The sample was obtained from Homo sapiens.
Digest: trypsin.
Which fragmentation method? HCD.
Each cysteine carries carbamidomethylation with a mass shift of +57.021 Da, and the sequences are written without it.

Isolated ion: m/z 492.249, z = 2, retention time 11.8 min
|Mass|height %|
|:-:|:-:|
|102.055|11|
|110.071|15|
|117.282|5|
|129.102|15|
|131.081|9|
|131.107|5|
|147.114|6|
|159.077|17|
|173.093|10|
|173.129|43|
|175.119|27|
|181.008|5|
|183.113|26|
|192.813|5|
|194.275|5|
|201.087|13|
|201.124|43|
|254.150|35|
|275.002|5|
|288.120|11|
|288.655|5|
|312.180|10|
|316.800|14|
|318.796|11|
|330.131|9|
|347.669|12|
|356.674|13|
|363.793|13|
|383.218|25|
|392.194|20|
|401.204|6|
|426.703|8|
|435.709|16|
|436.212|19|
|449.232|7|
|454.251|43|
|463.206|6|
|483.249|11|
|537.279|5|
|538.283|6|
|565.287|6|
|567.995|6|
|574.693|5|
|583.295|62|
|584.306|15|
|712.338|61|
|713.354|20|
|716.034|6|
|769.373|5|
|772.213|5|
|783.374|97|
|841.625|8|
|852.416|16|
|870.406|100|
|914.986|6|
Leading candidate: LSAEEAAHR, 0.99
Chemical formula: C40H66N14O15 | Theoretical neutral mass: 982.4832 Da | Bond coverage: 8 of 8 | Protein match: Neurobeachin-like protein 2 (NBEAL2, Q6ZNJ1) | Species: Homo sapiens | Observed mass: 982.483 Da | Order not shown by the fragments: none
Annotation:
- 175.119: y1
- 312.180: y2
- 383.218: y3
- 454.251: y4
- 583.295: y5
- 712.338: y6
- 356.674: y6^2
- 783.374: y7
- 392.194: y7^2
- 870.406: y8
- 435.709: y8^2
- 201.124: b2
- 401.204: b4
- 565.287: y5-18
- 347.669: y6-18^2
- 426.703: y8-18^2
- 183.113: b2-18
- 254.150: b3-18
- 173.129: a2
- 483.249: precursor-18^2
- 131.081: internal SA-28
- 159.077: internal SA
- 173.093: internal AE-28
- 201.087: internal AE
- 288.120: internal SAE
- 330.131: internal AEE
- 102.055: Imm-E
- 110.071: Imm-H